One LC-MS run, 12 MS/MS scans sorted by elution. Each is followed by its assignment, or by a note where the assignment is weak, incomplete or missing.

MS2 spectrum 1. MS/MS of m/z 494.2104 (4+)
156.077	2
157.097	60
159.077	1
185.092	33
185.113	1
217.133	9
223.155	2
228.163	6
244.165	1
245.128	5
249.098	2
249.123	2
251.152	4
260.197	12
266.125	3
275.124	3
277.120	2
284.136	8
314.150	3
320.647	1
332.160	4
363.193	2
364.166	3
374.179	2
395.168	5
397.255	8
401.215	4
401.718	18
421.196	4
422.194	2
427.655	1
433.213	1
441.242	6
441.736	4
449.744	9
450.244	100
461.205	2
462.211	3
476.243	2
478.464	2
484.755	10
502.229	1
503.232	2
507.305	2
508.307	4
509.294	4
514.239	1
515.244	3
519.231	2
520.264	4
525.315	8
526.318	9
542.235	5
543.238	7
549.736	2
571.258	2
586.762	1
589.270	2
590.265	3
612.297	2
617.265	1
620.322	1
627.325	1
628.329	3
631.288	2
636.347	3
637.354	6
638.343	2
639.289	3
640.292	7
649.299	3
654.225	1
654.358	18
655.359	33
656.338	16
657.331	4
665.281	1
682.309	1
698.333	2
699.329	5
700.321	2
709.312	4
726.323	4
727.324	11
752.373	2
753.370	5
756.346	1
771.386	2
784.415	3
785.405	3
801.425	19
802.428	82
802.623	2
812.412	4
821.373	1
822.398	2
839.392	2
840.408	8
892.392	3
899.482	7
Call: M[Oxidation]DAEFRHDSGYEVHHQ
Conf.: likely
Close rivals: nothing close
Interpreted peaks: y2 (284.136) | y3 (421.196) | y4 (520.264) | y12^2 (756.346) | y14^3 (571.258) | y2-H2O (266.125)

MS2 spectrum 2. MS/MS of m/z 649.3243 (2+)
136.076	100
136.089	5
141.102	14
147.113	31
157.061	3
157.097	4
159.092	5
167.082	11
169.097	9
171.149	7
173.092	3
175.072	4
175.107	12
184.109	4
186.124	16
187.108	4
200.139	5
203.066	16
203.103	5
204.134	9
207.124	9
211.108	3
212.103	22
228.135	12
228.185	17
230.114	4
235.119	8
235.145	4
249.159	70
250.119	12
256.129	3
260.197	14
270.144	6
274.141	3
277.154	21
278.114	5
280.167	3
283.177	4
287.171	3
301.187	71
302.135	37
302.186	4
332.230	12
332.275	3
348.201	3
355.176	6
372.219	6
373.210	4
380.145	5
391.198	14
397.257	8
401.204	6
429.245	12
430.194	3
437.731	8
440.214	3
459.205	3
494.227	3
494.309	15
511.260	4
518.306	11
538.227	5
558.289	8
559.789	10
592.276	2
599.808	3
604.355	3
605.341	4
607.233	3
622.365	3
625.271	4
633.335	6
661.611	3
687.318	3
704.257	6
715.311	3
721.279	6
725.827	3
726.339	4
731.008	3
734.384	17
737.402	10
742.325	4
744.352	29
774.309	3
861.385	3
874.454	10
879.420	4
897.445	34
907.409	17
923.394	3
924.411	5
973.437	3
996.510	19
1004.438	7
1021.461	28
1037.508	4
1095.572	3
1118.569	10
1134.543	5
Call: SDVVYTDWKK[Carbamidomethyl]
Conf.: likely
Close rivals: SDVVYTDWK[Carbamidomethyl]K - unlikely
Same sequence; the site is what is uncertain.
Interpreted peaks for the first candidate: y1 (204.134) | y2 (332.230) | y3 (518.306) | y4 (633.335) | y5 (734.384) | y6 (897.445) | y7 (996.510) | b2 (203.066) | b3 (302.135) | b4 (401.204) | y1-H2O (186.124) | y1-NH3 (187.108) | a2 (175.072) | a3 (274.141) | a4 (373.210) | int YTD (380.145) | Y immonium (136.076) | W immonium (159.092)

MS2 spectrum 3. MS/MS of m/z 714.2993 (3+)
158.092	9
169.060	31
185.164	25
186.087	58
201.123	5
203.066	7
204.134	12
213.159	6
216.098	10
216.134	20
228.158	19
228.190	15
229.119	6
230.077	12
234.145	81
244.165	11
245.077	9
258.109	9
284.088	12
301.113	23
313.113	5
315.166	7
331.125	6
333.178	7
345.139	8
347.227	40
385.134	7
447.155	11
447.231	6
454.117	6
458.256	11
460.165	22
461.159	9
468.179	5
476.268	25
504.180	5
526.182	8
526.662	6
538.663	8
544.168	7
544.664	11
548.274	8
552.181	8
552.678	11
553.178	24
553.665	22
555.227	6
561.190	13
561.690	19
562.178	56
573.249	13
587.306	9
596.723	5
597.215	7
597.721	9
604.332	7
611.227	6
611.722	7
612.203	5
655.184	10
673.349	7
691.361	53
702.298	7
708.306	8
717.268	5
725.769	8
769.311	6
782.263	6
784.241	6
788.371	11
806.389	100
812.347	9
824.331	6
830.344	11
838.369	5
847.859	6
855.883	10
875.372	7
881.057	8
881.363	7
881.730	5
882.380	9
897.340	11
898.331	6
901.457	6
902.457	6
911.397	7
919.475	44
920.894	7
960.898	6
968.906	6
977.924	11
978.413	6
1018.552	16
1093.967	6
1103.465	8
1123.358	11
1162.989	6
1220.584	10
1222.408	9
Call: ANDESNEHSDVIDSQELSK with an aluminium ion in place of three protons (+23.958 Da); the site is not settled
Conf.: probable
Close rivals: nothing close
Taxon: Homo sapiens
Interpreted peaks: y2 (234.145) | y3 (347.227) | y4 (476.268) | y5 (604.332) | y6 (691.361) | y7 (806.389) | y8 (919.475) | y9 (1018.552) | y11 (1220.584) | y16^2 (920.894) | y17^2 (978.413) | b2 (186.087) | b3 (301.113) | b4 (454.117) | b6 (655.184) | b7 (784.241) | b10 (1123.358) | b10^2 (562.178) | b11 (1222.408) | b11^2 (611.722) | b13^2 (725.769) | y2-H2O (216.134) | y4-H2O (458.256) | y5-NH3 (587.306) | y6-H2O (673.349) | y7-H2O (788.371) | y8-H2O (901.457) | y8-NH3 (902.457) | b2-NH3 (169.060) | b3-NH3 (284.088) | b10-H2O^2 (553.178) | b10-NH3^2 (553.665) | b13-NH3^2 (717.268) | a2 (158.092) | parent-H2O^3 (708.306) | int VI-CO (185.164) | int LS (201.123) | int SD (203.066) | int VI (213.159) | int SQ (216.098) | int ID (229.119) | int ND (230.077) | int QE (258.109) | int SNE-H2O (313.113) | int SNE (331.125) | int SQE (345.139) | int DSQE (460.165)

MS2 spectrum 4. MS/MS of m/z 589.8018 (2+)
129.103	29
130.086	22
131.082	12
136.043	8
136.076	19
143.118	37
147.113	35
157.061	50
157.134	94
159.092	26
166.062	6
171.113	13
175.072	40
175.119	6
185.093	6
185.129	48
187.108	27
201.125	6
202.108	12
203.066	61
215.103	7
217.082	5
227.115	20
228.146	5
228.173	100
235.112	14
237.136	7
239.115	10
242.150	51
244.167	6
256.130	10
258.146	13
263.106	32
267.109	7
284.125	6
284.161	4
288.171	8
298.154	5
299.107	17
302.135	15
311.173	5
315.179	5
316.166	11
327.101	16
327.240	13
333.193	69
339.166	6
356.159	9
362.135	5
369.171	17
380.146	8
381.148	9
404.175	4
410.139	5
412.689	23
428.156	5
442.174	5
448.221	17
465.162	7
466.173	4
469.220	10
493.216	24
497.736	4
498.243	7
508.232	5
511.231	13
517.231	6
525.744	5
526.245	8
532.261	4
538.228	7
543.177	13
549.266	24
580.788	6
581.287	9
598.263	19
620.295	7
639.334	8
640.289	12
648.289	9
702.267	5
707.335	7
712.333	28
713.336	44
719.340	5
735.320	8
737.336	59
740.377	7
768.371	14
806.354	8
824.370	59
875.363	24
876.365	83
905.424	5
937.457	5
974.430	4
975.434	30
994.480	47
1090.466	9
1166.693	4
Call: ALGISPFHEHA
Conf.: confident
Close rivals: nothing close
Error: +0.9 ppm; Backbone bonds with an ion: 8 of 10; Taxon: Homo sapiens; Specificity: one end was not made by the enzyme
Interpreted peaks: y2 (227.115) | y3 (356.159) | y4 (493.216) | y5 (640.289) | y6 (737.336) | y6^2 (369.171) | y7 (824.370) | y7^2 (412.689) | y8 (937.457) | y9 (994.480) | y9^2 (497.736) | b2 (185.129) | b3 (242.150) | y6-H2O (719.340) | y7-H2O (806.354) | a2 (157.134) | parent-H2O^2 (580.788) | parent-NH3^2 (581.287) | int GIS (258.146) | int SPFH (469.220) | int PFHE (511.231) | int PFHEH (648.289)

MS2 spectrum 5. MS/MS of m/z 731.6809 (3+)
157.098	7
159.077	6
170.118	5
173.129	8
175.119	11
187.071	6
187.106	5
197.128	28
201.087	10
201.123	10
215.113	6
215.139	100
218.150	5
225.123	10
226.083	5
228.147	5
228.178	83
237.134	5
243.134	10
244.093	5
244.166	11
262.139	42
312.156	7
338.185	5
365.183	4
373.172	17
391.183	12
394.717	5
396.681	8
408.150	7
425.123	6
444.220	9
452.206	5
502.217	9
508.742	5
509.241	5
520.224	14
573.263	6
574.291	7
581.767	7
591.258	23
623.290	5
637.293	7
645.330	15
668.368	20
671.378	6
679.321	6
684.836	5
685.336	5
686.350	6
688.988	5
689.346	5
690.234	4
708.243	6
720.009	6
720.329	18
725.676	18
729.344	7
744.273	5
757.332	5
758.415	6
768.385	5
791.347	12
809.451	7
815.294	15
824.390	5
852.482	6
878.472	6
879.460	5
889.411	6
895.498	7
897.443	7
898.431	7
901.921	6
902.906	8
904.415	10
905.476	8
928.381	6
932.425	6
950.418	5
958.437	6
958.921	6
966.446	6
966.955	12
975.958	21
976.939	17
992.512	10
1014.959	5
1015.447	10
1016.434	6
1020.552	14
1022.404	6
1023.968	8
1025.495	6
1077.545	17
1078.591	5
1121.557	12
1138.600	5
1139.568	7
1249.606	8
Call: ELSAERPLNEQIAEAEEDK and a sodium ion in place of a proton (+21.982 Da), position not fixed by the fragments
Conf.: probable
Close rivals: nothing close
Taxon: Homo sapiens
Interpreted peaks: y2 (262.139) | y3 (391.183) | y4 (520.224) | y5 (591.258) | y7 (791.347) | y8 (904.415) | y16^2 (932.425) | y17^2 (975.958) | b2 (243.134) | b6 (686.350) | b16^2 (901.921) | b17^2 (966.446) | b18^2 (1023.968) | y3-H2O (373.172) | y4-H2O (502.217) | y5-H2O (573.263) | y9-NH3 (1015.447) | y17-H2O^2 (966.955) | b2-H2O (225.123) | b3-H2O (312.156) | b8-H2O (878.472) | b8-NH3 (879.460) | b9-H2O (992.512) | b18-H2O^2 (1014.959) | a2 (215.139) | parent-H2O^3 (725.676) | int SAER (444.220)

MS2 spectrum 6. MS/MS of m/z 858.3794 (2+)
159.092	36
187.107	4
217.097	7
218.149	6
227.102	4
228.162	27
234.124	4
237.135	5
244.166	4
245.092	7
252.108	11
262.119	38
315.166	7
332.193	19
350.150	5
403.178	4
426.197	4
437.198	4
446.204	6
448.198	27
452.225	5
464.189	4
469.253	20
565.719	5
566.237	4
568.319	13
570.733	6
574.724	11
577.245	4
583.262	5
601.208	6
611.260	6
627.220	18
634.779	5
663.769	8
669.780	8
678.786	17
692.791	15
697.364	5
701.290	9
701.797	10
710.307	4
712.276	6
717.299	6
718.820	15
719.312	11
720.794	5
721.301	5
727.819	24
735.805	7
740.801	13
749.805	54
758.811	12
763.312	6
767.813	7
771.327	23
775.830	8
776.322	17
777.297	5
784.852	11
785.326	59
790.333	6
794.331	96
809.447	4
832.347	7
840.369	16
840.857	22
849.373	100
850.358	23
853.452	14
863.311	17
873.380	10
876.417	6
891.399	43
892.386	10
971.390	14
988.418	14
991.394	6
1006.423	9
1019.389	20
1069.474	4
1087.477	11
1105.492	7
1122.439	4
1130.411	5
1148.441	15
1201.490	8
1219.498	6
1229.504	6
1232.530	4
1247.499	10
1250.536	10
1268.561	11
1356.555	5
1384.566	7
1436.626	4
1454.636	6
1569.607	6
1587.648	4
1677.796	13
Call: FNWYVDGVEVHNAK, carrying a calcium ion in place of two protons (+37.947 Da) at an undetermined site
Conf.: probable
Close rivals: nothing close
Interpreted peaks: y2 (218.149) | y3 (332.193) | y4 (469.253) | y5 (568.319) | y6 (697.364) | y8 (853.452) | y9 (1006.423) | y10 (1105.492) | y11 (1268.561) | y11^2 (634.779) | y12 (1454.636) | y12^2 (727.819) | y13^2 (784.852) | b2 (262.119) | b3 (448.198) | b4 (611.260) | b6 (863.311) | b8 (1019.389) | b9 (1148.441) | b10 (1247.499) | b11 (1384.566) | b11^2 (692.791) | b12^2 (749.805) | b13^2 (785.326) | y3-NH3 (315.166) | y4-NH3 (452.225) | y9-H2O (988.418) | y10-H2O (1087.477) | y11-H2O (1250.536) | y12-H2O (1436.626) | y12-H2O^2 (718.820) | y12-NH3^2 (719.312) | y13-H2O^2 (775.830) | b2-NH3 (245.092) | b9-H2O (1130.411) | b10-H2O (1229.504) | b12-H2O^2 (740.801) | b13-H2O^2 (776.322) | a2 (234.124) | a4 (583.262) | a8 (991.394) | parent-H2O^2 (849.373) | int VH (237.135) | int HN (252.108) | int WY (350.150) | W immonium (159.092)

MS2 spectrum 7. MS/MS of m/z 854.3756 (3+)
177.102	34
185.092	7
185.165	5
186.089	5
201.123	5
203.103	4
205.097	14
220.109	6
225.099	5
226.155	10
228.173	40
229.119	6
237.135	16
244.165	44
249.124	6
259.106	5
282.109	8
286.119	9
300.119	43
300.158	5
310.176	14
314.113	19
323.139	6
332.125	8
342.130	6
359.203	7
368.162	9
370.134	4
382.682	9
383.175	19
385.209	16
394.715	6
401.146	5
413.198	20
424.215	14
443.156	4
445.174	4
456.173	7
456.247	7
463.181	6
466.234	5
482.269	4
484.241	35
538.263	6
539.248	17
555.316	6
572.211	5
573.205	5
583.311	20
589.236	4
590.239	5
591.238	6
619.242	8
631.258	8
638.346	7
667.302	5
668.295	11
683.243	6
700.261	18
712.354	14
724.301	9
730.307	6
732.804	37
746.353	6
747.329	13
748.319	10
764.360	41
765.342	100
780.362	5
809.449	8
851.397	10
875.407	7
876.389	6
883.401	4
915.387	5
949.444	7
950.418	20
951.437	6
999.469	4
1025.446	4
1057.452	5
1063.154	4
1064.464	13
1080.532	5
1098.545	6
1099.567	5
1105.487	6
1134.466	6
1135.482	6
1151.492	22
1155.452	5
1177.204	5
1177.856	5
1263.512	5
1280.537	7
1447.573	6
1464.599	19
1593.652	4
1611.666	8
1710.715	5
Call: GFYPSDISVEWESNGQPEN[Deamidated]NYK
Conf.: probable
Close rivals: GFYPSDISVEWESNGQPENN[Deamidated]YK - unlikely
Same sequence; the site is what is uncertain.
Error: +0.8 ppm; Backbone bonds with an ion: 12 of 21; Taxon: Homo sapiens
Interpreted peaks for the first candidate: y2 (310.176) | y3 (424.215) | y4 (539.248) | y5 (668.295) | y6 (765.342) | y6^2 (383.175) | y8 (950.418) | y9 (1064.464) | y10 (1151.492) | y11 (1280.537) | b2 (205.097) | b3 (368.162) | b7 (780.362) | b14 (1611.666) | y6-H2O (747.329) | y6-NH3 (748.319) | y7-H2O (875.407) | y7-NH3 (876.389) | y10-NH3 (1134.466) | y11-NH3 (1263.512) | a2 (177.102) | int SNG (259.106) | int PSD-H2O (282.109) | int PSD (300.119) | int PEN[Deamidated] (342.130) | int EWE (445.174) | int PEN[Deamidated]N (456.173) | int YPSD (463.181)

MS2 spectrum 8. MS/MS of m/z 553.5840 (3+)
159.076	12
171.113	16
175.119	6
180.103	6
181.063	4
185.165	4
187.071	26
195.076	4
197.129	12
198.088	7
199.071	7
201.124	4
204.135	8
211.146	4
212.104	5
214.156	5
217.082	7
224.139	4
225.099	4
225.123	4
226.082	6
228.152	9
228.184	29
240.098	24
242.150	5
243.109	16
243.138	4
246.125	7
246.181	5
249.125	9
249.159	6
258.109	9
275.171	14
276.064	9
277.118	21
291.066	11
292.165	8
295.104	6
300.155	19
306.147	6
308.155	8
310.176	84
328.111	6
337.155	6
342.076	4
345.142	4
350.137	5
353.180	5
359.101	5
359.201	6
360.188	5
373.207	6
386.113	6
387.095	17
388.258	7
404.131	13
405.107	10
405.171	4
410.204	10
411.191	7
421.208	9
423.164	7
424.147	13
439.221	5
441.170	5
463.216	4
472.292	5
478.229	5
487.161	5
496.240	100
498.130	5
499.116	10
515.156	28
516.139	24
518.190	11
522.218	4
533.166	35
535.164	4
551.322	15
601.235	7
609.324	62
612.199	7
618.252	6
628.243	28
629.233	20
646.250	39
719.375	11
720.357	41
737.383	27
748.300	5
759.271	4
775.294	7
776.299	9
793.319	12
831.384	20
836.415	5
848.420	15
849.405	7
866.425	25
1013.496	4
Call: QN[Deamidated]C[Carbamidomethyl]ELFEQLGEYK
Conf.: probable
Close rivals: nothing close
Error: +0.5 ppm; Backbone bonds with an ion: 8 of 12; Taxon: Homo sapiens
Interpreted peaks: y2 (310.176) | y3 (439.221) | y4 (496.240) | y5 (609.324) | y6 (737.383) | y7 (866.425) | y8 (1013.496) | b4 (533.166) | b5 (646.250) | b6 (793.319) | y2-H2O (292.165) | y3-H2O (421.208) | y4-H2O (478.229) | y6-H2O (719.375) | y6-NH3 (720.357) | y6-H2O^2 (360.188) | y7-H2O (848.420) | y7-NH3 (849.405) | b2-H2O (226.082) | b3-H2O (386.113) | b3-NH3 (387.095) | b4-H2O (515.156) | b4-NH3 (516.139) | b5-H2O (628.243) | b6-NH3 (776.299) | a5 (618.252) | int GE-CO (159.076) | int LG (171.113) | int GE (187.071) | int QL-CO (214.156) | int EQ-H2O (240.098) | int QL (242.150) | int FE-CO (249.125) | int EQ (258.109) | int N[Deamidated]C[Carbamidomethyl] (276.064) | int FE (277.118) | int LGE (300.155) | int GEY (350.137) | int N[Deamidated]C[Carbamidomethyl]E (405.107) | int LGEY (463.216) | int N[Deamidated]C[Carbamidomethyl]EL (518.190)

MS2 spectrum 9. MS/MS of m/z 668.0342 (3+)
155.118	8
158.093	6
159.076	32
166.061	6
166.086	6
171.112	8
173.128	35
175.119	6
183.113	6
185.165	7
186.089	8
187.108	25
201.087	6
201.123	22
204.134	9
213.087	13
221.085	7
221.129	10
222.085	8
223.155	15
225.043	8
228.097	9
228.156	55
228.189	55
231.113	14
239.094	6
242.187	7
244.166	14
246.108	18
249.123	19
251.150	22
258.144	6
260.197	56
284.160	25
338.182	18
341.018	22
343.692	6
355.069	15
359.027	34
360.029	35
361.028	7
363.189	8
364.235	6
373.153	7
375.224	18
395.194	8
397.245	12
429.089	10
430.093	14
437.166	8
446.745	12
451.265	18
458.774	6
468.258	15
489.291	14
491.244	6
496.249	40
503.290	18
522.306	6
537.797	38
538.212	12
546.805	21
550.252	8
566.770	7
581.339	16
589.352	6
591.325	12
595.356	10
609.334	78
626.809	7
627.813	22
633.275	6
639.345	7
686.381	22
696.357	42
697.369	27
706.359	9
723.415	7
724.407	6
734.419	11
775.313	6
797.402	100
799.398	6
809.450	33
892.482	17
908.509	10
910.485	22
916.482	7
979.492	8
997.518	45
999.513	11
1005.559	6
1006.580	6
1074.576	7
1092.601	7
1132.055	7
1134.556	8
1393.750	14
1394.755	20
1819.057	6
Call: SASLHLPK[Carboxymethyl]LSITGTYDLK
Conf.: likely
Close rivals: nothing close
Interpreted peaks: y2 (260.197) | y3 (375.224) | y6 (696.357) | y7 (797.402) | y8 (910.485) | y9 (997.518) | y12 (1393.750) | b2 (159.076) | b3 (246.108) | b5 (496.249) | b6 (609.334) | b8 (892.482) | b8^2 (446.745) | b9 (1005.559) | b9^2 (503.290) | b10 (1092.601) | b10^2 (546.805) | y2-H2O (242.187) | b3-H2O (228.097) | b6-H2O (591.325) | b10-H2O^2 (537.797) | a5 (468.258) | a6 (581.339) | int SL-CO (173.128) | int SL-H2O (183.113) | int SL (201.123) | int LH-CO (223.155) | int LH (251.150) | int PK[Carboxymethyl] (284.160) | int SLH (338.182) | int LHL (364.235) | int LPK[Carboxymethyl] (397.245) | int GTYD (437.166) | int SLHL (451.265) | y12 iso1 (1394.755)

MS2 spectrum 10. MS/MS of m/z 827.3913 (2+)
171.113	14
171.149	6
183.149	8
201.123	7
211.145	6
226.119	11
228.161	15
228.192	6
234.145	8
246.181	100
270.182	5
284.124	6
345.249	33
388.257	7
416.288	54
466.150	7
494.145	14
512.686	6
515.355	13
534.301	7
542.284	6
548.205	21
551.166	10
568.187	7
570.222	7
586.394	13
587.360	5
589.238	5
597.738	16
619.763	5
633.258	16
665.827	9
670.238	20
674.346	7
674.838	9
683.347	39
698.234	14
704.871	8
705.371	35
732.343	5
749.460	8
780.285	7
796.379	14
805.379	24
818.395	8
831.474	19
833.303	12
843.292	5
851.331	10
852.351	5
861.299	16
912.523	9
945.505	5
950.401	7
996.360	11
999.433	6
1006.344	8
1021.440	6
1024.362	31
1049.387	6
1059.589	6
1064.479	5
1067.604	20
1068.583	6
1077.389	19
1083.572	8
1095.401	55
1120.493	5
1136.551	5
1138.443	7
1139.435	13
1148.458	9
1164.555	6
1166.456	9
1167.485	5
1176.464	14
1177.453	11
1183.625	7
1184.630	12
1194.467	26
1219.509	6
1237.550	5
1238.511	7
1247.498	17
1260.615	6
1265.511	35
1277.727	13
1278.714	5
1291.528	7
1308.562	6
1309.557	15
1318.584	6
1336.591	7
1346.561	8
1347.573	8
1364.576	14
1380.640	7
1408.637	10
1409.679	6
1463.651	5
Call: EDPQTFYYAVAVVK plus an aluminium ion in place of three protons (+23.958 Da), site not determined
Conf.: probable
Close rivals: nothing close
Taxon: Homo sapiens
Interpreted peaks: y2 (246.181) | y3 (345.249) | y4 (416.288) | y5 (515.355) | y6 (586.394) | y7 (749.460) | y8 (912.523) | y9 (1059.589) | b4 (494.145) | b9 (1139.435) | b10 (1238.511) | b11 (1309.557) | b11-H2O (1291.528) | a4 (466.150) | parent-H2O^2 (818.395) | int VAV (270.182)

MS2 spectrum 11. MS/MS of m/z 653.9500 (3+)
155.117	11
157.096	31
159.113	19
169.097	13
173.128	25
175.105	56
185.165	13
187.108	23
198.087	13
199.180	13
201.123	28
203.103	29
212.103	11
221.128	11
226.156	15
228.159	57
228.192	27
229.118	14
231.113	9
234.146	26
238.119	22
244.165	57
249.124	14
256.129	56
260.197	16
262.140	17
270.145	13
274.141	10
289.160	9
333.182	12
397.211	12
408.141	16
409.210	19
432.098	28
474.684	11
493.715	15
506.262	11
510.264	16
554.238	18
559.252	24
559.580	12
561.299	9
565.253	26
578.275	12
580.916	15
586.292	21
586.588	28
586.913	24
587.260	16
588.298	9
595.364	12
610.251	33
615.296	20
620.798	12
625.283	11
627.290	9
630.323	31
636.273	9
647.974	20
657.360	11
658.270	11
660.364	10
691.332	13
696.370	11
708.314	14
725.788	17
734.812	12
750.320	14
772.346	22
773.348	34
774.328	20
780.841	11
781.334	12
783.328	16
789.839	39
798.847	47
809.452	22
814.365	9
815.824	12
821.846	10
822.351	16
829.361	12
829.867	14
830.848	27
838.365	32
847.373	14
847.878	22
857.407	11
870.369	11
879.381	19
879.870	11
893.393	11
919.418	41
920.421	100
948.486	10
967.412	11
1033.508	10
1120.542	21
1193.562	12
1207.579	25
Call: TTPPM[Oxidation]LDSDGSFFLYSK with a calcium ion in place of two protons (+37.947 Da); the site is not settled
Conf.: unlikely
Close rivals: TTPP[Oxidation]MLDSDGSFFLYSK plus a calcium ion in place of two protons (+37.947 Da), site not determined - unlikely
Same sequence; the site is what is uncertain.
Interpreted peaks for the first candidate: y2 (234.146) | y5 (657.360) | y8 (948.486) | y14^2 (830.848) | y14^3 (554.238) | y15^2 (879.381) | y15^3 (586.588) | b2 (203.103) | b4 (397.211) | b7 (772.346) | y14-CH4SO^2 (798.847) | y14-H2O^2 (821.846) | y15-CH4SO^2 (847.373) | y15-H2O^2 (870.369) | a2 (175.105) | y14-H2O^2 iso1 (822.351) | y15-CH4SO^2 iso1 (847.878)

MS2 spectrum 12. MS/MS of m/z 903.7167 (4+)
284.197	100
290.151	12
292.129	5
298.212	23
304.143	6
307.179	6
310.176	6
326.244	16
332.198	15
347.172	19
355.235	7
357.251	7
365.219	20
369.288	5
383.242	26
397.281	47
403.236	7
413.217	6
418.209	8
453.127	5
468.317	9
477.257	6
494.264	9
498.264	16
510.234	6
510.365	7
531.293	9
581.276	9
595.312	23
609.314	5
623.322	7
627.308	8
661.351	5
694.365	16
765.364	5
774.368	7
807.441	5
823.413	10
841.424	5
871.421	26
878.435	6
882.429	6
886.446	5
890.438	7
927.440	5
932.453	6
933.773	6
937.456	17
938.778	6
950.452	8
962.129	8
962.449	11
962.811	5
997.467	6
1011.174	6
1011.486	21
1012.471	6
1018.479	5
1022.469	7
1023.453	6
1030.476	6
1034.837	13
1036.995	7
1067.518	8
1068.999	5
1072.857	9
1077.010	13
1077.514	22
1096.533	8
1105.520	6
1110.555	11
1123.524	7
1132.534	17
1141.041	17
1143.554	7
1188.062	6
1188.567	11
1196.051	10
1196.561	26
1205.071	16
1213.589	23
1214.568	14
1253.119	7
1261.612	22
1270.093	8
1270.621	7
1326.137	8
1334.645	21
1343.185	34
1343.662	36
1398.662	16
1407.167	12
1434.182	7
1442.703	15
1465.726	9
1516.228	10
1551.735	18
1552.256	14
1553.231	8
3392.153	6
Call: ALVLIAFAQYLQQC[Trioxidation]PFEDHVKLVNEVTEFAK
Conf.: likely
Close rivals: nothing close
Interpreted peaks: y3 (365.219) | y4 (494.264) | y5 (595.312) | y6 (694.365) | y7 (823.413) | y8 (937.456) | y18^2 (1077.010) | y19^2 (1141.041) | y20^2 (1205.071) | y21^2 (1261.612) | y21^3 (841.424) | y23^2 (1407.167) | y24^2 (1442.703) | y24^3 (962.129) | y25^2 (1516.228) | y25^3 (1011.174) | y26^2 (1551.735) | y26^3 (1034.837) | b3 (284.197) | b4 (397.281) | b5 (510.365) | y19-NH3^2 (1132.534) | y20-H2O^2 (1196.051) | y20-NH3^2 (1196.561) | y21-NH3^2 (1253.119) | y22-NH3^2 (1334.645) | y23-NH3^2 (1398.662) | y24-NH3^2 (1434.182) | a4 (369.288) | int AFA (290.151) | int QY (292.129) | int LIA (298.212) | int LVL (326.244) | int IAF (332.198) | int FAQ (347.172) | int IAFA (403.236) | int AFAQ (418.209) | int FAQY (510.234) | y18^2 iso1 (1077.514)

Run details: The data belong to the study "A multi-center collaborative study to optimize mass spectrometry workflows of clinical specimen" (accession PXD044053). This one is from Homo sapiens. The digest was prepared with trypsin. Dissociation method: HCD.